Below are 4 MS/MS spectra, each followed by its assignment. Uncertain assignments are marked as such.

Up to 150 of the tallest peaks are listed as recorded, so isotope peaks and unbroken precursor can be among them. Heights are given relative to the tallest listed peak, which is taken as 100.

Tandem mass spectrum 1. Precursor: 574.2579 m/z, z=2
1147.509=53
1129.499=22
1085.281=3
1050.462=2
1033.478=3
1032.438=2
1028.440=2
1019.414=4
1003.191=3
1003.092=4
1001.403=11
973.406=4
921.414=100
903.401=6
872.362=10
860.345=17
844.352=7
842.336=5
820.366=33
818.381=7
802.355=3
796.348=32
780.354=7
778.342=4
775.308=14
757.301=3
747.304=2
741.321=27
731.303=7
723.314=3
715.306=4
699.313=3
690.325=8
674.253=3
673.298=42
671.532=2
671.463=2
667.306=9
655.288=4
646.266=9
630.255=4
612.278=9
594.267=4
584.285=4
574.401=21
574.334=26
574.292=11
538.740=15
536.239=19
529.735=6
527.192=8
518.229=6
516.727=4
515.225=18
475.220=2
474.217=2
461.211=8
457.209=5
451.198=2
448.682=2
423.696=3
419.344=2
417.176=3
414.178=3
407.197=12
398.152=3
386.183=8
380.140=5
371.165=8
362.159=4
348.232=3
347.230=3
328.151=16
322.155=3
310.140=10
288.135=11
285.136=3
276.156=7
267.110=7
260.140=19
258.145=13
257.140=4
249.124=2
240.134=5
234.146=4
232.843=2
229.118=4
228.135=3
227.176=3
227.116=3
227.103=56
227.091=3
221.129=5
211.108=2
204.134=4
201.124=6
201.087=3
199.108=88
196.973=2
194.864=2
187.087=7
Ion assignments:
276.16 → y2 +EK
407.20 → y3 +M
536.24 → y4 +E
673.30 → y5 +H
820.37 → y6 +F
921.41 → y7 +T
461.21 → y7++
1050.46 → y8 +E
227.10 → b2 +(+26)-AE
328.15 → b3 +T
475.22 → b4 +F
612.28 → b5 +H
741.32 → b6 +E
371.17 → b6++
872.36 → b7 +M
1001.40 → b8 +E
258.15 → y2-H2O
518.23 → y4-H2O
655.29 → y5-H2O
802.36 → y6-H2O
903.40 → y7-H2O
1032.44 → y8-H2O
516.73 → y8-H2O++
310.14 → b3-H2O
457.21 → b4-H2O
594.27 → b5-H2O
723.31 → b6-H2O
362.16 → b6-H2O++
199.11 → a2
584.29 → a5
973.41 → a8
1147.51 → p
221.13 → int TF-CO
249.12 → int TF
257.14 → int FH-CO
267.11 → int HE
285.14 → int FH
380.14 → int HEM-H2O
386.18 → int TFH
398.15 → int HEM
414.18 → int FHE
515.23 → int ETFH
527.19 → int HEME
Candidates:
#1 (+26)-AETFHEMEK (85%)
Mods: an acetaldehyde adduct on the N-terminus
Bonds covered: 8 of 8

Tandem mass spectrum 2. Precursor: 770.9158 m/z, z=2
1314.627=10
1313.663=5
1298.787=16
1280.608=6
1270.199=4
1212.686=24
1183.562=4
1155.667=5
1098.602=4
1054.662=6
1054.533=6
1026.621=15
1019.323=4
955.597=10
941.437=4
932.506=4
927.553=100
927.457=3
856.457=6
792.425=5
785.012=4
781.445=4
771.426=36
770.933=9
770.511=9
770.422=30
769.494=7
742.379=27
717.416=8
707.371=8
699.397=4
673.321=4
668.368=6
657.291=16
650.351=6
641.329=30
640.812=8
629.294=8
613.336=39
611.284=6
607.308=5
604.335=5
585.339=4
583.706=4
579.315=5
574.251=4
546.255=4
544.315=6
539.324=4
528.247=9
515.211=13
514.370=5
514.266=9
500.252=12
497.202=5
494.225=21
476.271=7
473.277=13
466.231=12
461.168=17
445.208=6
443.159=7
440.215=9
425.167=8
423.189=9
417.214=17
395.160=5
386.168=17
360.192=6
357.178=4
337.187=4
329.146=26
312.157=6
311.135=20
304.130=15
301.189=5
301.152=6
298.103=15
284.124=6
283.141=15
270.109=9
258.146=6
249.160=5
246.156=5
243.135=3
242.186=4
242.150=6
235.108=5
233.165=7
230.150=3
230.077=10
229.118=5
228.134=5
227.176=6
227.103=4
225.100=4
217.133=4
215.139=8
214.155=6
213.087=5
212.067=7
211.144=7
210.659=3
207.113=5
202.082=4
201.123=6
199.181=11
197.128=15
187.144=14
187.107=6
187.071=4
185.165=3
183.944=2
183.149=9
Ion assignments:
476.27 → y4
604.34 → y5 +Q
717.42 → y6 +L
927.55 → y8 +PI
1026.62 → y9 +V
1155.67 → y10 +E
1212.69 → y11 +G
230.08 → b2 +(fo)-NS
329.15 → b3 +V
386.17 → b4 +G
515.21 → b5 +E
242.19 → y2-H2O
212.07 → b2-H2O
311.14 → b3-H2O
497.20 → b5-H2O
202.08 → a2
301.15 → a3
Candidates:
#1 (fo)-NSVGEVPILQSEIK (90%)
Mods: formylation on the N-terminus
Bonds covered: 8 of 13

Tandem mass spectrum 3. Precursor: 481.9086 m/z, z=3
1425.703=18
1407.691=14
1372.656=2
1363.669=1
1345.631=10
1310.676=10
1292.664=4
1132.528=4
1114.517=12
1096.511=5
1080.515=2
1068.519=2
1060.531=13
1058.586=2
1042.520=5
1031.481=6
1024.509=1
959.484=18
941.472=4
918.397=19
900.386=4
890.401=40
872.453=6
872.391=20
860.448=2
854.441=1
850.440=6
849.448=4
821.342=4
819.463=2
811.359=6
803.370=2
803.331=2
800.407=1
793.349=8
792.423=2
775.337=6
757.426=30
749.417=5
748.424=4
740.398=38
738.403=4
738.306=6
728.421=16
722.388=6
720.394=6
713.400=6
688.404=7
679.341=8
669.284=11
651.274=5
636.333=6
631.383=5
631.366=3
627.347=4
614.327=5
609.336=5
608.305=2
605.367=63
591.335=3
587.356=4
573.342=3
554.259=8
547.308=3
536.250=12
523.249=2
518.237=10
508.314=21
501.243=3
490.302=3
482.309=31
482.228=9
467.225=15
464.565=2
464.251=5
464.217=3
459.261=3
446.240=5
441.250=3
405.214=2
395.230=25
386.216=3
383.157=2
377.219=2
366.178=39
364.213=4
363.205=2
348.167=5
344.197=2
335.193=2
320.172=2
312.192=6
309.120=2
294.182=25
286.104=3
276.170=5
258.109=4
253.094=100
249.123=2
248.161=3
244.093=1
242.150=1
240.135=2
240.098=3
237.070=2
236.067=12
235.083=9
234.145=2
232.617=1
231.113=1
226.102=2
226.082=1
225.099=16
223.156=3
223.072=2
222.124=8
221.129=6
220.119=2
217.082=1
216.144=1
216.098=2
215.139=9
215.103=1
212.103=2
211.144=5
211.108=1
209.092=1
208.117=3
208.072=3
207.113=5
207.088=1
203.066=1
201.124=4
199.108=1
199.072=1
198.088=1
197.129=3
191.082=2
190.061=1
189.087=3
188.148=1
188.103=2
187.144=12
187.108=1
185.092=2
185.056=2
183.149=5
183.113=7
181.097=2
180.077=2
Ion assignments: nothing assigned
Candidates: unidentified

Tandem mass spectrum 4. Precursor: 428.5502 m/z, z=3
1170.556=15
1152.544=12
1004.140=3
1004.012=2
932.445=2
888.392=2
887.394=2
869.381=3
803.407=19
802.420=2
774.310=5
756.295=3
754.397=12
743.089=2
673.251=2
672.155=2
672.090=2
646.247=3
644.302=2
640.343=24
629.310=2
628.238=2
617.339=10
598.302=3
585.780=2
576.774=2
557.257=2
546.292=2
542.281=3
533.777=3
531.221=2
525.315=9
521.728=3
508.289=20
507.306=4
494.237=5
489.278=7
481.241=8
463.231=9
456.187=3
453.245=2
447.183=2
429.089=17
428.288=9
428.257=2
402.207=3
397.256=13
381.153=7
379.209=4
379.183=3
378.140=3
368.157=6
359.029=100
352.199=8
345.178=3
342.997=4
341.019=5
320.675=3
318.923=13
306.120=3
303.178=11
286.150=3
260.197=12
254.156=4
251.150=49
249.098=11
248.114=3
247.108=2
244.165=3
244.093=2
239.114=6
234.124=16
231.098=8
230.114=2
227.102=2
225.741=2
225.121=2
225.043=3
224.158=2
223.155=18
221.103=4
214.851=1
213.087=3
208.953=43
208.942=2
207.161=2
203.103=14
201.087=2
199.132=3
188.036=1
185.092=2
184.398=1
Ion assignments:
260.20 → y2 +IK
397.26 → y3 +H
199.13 → y3++
525.32 → y4 +Q
640.34 → y5 +N(deam)
320.68 → y5++
803.41 → y6 +Y
402.21 → y6++
932.45 → y7 +E
1170.56 → y9 +HT
585.78 → y9++
251.15 → b2 +LH
352.20 → b3 +T
481.24 → b4 +E
644.30 → b5 +Y
887.39 → b7 +N(deam)Q
507.31 → y4-H2O
508.29 → y4-NH3
1152.54 → y9-H2O
576.77 → y9-H2O++
463.23 → b4-H2O
869.38 → b7-H2O
223.16 → a2
453.25 → a4
368.16 → int HTE
379.21 → int QHI
381.15 → int N(deam)QH
494.24 → int N(deam)QHI
531.22 → int HTEY
224.16 → a2 13C
888.39 → b7 13C
Candidates:
#1 LHTEYN(deam)QHIK (99%)
Mods: deamidation on N6
Bonds covered: 8 of 9

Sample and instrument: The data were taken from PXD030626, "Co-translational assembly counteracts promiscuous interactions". The sample was obtained from Saccharomyces cerevisiae. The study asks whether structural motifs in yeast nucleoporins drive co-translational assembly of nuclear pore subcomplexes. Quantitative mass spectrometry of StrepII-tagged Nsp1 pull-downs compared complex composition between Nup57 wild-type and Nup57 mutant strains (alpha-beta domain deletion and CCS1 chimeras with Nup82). Proteolysis was carried out with trypsin. Instrument = Orbitrap Fusion Lumos. Charge deconvolution was applied to those fragments whose charge was readable.